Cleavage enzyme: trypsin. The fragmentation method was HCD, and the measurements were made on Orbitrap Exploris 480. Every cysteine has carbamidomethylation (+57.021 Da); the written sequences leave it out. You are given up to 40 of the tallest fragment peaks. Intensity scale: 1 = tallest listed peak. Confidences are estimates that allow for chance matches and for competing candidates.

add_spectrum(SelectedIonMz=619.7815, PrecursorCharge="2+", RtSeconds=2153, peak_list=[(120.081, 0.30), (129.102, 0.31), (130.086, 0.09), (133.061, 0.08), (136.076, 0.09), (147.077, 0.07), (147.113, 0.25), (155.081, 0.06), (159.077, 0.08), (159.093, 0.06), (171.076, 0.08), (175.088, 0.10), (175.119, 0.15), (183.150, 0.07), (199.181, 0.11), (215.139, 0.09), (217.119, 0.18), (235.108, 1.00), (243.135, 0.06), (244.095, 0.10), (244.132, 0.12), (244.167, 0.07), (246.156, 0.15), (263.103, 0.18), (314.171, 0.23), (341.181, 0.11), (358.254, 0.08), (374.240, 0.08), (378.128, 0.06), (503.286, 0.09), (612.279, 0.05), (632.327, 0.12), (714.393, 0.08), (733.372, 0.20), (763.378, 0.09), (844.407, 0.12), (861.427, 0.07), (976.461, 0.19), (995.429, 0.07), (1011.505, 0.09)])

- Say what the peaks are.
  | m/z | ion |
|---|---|
| 147.11 | y1 +K |
| 374.24 | y3 +NI |
| 503.29 | y4 +E |
| 632.33 | y5 +E |
| 733.37 | y6 +T |
| 861.43 | y7 +Q |
| 976.46 | y8 +D |
| 263.10 | b2 +DF |
| 378.13 | b3 +D |
| 129.10 | y1-18 |
| 130.09 | y1-17 |
| 844.41 | y7-17 |
| 235.11 | a2 |
| 244.10 | DQ internal |
| 120.08 | immonium F |

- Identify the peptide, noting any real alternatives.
  DFDQTEENIK
Estimated probability: 99%

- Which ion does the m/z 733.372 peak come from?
  The ion observed at m/z 733.372 is y6. It represents the last 6 residues (TEENIK), charge 1+.